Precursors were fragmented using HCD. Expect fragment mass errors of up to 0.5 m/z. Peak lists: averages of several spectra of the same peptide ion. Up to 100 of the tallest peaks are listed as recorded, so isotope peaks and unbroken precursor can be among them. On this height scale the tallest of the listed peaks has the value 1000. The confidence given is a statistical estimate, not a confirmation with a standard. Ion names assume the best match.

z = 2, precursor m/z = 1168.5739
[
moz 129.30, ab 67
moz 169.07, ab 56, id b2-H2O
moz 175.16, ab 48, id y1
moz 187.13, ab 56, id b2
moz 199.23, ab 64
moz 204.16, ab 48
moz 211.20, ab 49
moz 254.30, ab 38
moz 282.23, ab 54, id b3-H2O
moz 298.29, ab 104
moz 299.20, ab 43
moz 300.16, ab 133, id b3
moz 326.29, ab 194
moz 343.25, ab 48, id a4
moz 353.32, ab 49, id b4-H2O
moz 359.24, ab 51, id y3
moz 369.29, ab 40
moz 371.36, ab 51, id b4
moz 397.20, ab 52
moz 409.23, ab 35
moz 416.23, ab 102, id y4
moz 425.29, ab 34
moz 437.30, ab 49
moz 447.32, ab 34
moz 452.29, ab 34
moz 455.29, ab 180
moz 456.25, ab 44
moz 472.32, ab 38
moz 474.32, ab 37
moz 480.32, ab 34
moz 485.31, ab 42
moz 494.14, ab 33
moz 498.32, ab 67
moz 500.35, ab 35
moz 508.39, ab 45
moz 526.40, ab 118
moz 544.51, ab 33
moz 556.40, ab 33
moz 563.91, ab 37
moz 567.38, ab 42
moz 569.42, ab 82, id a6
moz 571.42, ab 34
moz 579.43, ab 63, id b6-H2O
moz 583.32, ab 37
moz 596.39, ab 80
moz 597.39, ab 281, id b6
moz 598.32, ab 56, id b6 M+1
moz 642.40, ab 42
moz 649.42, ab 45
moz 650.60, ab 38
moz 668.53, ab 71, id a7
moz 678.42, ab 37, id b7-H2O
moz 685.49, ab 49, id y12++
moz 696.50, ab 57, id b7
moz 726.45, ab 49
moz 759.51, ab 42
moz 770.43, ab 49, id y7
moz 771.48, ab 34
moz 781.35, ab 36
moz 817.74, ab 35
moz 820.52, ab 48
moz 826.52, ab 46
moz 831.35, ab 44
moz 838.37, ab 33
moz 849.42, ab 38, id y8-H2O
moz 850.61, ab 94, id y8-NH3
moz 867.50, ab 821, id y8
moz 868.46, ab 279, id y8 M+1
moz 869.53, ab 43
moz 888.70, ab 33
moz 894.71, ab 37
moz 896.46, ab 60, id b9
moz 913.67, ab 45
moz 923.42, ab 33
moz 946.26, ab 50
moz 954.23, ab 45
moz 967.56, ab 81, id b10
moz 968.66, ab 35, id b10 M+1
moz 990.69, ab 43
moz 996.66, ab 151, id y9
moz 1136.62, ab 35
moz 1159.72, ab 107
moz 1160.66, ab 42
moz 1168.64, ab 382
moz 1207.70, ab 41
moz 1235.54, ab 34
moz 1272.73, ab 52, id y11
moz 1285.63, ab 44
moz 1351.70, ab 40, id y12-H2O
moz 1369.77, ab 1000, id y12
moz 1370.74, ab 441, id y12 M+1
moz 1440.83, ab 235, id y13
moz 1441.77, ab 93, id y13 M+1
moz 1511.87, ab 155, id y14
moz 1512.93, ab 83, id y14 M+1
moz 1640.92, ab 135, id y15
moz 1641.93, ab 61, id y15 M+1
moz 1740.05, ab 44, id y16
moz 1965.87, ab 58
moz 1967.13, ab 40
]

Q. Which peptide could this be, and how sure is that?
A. EGIAPEVEAAPLYEPPQEGPSR
Chance of being right: 99%

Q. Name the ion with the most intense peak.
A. m/z 1369.77 is due to y12, that is, the last 12 residues (PLYEPPQEGPSR), charge 1+.

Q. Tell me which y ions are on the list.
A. y1, y3, y4, y7, y8, y9, y11, y12, y13, y14, y15 and y16.

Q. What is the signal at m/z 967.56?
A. m/z 967.56, ion b10, the first 10 residues (EGIAPEVEAA), charge 1+.

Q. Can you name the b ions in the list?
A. b2, b3, b4, b6, b7, b9 and b10.